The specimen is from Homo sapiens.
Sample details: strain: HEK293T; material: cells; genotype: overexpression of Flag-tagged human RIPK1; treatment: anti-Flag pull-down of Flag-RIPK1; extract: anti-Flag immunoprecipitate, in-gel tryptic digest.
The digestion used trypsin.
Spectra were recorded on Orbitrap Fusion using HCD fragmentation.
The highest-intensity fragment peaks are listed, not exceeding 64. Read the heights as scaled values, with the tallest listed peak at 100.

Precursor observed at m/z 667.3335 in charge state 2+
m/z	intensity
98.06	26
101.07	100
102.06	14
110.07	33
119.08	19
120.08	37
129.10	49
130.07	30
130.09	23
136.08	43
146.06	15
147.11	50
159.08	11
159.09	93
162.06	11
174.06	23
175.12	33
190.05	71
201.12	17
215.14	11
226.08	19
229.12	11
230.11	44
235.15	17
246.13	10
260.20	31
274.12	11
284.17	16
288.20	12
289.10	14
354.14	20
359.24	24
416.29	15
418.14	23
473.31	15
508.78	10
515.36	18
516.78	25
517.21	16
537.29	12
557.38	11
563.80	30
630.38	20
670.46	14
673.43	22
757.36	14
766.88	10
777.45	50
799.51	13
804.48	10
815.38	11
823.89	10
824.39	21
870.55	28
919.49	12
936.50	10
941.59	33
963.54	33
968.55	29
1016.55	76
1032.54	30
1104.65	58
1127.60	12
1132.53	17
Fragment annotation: y(1) at 147.11 | y(2) at 260.20 | y(4) at 473.31 | y(6) at 673.43 | y(7) at 804.48 | y(8) at 919.49 | y(9) at 1016.55 | y(9)^2+ at 508.78 | b(1) at 190.05 | y(1)-H2O at 129.10 | y(1)-NH3 at 130.09 | y(10)-H2O^2+ at 563.80 | a(1) at 162.06 | imm(Q) at 101.07
Candidate: (+42.01)-M(+15.99)QPDMSLNVIK, 99%
Modified residues: acetylation on the N-terminus and oxidation on M1
Molecular formula: C56H96N14O19S2
Error: +8.0 ppm
From protein: Receptor-interacting serine/threonine-protein kinase 1 (RIPK1, Q13546)
Protein's organism: Homo sapiens
Neutral mass: 1332.652 Da
Another precursor seems to contribute: ENQWFDVGVIK, charge 2, m/z 667.85; its peaks: y(4) at 416.29 | y(5) at 515.36 | y(6) at 630.38 | y(7) at 777.45 | y(8) at 963.54